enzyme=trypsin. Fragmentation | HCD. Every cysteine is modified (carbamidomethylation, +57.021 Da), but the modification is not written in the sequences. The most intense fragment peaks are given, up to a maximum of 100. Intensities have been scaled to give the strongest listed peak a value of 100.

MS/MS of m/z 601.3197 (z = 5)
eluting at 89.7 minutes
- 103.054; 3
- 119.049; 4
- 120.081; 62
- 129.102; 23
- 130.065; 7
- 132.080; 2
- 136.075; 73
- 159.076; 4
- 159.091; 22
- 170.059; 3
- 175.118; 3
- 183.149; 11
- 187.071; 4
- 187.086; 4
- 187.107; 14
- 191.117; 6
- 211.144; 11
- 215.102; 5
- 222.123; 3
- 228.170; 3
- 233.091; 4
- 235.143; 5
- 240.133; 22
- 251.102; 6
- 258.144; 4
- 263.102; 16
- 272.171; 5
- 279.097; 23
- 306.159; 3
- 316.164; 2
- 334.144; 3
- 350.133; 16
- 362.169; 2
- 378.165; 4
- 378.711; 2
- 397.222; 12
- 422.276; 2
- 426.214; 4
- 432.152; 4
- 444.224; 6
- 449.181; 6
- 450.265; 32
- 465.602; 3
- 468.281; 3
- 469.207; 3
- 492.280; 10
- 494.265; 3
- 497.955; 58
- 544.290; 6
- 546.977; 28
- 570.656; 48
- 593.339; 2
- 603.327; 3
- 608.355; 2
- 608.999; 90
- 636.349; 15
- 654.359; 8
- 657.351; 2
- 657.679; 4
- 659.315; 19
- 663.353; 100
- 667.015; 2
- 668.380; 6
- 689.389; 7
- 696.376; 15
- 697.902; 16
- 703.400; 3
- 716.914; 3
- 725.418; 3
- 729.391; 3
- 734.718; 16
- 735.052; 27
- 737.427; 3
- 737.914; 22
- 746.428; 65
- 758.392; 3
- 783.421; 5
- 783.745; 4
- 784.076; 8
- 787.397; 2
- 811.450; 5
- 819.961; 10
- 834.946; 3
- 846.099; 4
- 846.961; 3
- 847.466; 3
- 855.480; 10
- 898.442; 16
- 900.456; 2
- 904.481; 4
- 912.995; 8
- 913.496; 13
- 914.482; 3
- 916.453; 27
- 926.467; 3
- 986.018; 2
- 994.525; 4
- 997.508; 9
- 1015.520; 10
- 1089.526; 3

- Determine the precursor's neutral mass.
  (m/z − 1.00728) × 5 = 3001.562 Da.

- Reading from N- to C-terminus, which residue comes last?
  R (arginine).

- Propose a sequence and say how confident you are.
  EKPLWFDVYDAFPPLREPVFQRPR
Assignment confidence: 0.99

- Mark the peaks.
  175.118 = y1; 272.171 = y2; 703.400 = y5; 450.265 = y7(2+); 697.902 = y11(2+); 465.602 = y11(3+); 746.428 = y12(2+); 497.955 = y12(3+); 819.961 = y13(2+); 546.977 = y13(3+); 855.480 = y14(2+); 570.656 = y14(3+); 912.995 = y15(2+); 608.999 = y15(3+); 994.525 = y16(2+); 663.353 = y16(3+); 696.376 = y17(3+); 734.718 = y18(3+); 783.745 = y19(3+); 258.144 = b2; 468.281 = b4; 654.359 = b5; 916.453 = b7; 1015.520 = b8; 689.389 = y11-NH3(2+); 737.427 = y12-H2O(2+); 737.914 = y12-NH3(2+); 811.450 = y13-NH3(2+); 846.961 = y14-NH3(2+); 904.481 = y15-NH3(2+); 986.018 = y16-NH3(2+); 240.133 = b2-H2O; 636.349 = b5-H2O; 783.421 = b6-H2O; 898.442 = b7-H2O; 997.508 = b8-H2O; 159.076 = int(DA-CO); 183.149 = int(PL-CO); 187.071 = int(DA); 187.107 = int(DV-CO); 211.144 = int(PL); 215.102 = int(DV); 251.102 = int(YD-CO); 263.102 = int(FD); 279.097 = int(YD); 316.164 = int(AFP); 350.133 = int(YDA); 362.169 = int(FDV); 378.165 = int(DVY); 397.222 = int(PLW); 449.181 = int(WFD); 544.290 = int(PLWF); 593.339 = int(PPLRE); 659.315 = int(PLWFD); 120.081 = F immonium; 136.075 = Y immonium; 159.091 = W immonium; 735.052 = y18(3+) M+1; 784.076 = y19(3+) M+1; 847.466 = y14-NH3(2+) M+1; 913.496 = y15(2+) M+1